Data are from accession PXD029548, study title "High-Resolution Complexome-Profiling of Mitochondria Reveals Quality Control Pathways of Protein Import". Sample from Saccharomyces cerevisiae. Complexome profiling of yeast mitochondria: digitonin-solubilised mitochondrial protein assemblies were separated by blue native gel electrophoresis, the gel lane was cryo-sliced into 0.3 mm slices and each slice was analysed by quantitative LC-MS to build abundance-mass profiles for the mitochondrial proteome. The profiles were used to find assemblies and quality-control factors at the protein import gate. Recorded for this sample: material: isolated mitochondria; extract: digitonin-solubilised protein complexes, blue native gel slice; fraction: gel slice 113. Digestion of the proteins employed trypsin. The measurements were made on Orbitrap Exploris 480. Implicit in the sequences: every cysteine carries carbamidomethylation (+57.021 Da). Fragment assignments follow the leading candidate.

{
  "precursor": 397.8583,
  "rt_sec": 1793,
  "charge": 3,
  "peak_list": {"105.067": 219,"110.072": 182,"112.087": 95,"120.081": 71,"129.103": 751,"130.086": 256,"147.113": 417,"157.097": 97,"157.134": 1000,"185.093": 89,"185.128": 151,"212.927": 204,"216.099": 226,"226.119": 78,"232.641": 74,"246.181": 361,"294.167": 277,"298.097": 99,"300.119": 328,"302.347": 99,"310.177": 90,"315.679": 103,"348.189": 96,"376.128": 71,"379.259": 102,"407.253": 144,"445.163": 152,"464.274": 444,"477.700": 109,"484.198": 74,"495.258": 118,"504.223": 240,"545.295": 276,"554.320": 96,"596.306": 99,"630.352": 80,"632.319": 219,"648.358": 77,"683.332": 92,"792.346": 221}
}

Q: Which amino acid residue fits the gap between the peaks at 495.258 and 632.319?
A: Subtraction gives 137.061, which matches the residue mass of histidine (H) (137.059).

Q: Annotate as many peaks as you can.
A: 157.134 a2 | 129.103 y1-H2O | 147.113 y1 | 130.086 y1-NH3 | 504.223 y8^2+ | 792.346 y6 | 632.319 y5 | 110.072 Imm-H | 185.128 b2 | 495.258 y4 | 348.189 y3 | 376.128 internal SQC | 120.081 Imm-F

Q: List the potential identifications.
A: AISQCHFSNK
Conf.: high, 99%
Probable co-eluting peptide: RHLGPSPSDVK, 3+, precursor 398.22. Ions: 246.181 y2 | 294.167 b2 | 407.253 b3 | 464.274 b4 | 545.295 y5 | 648.358 b6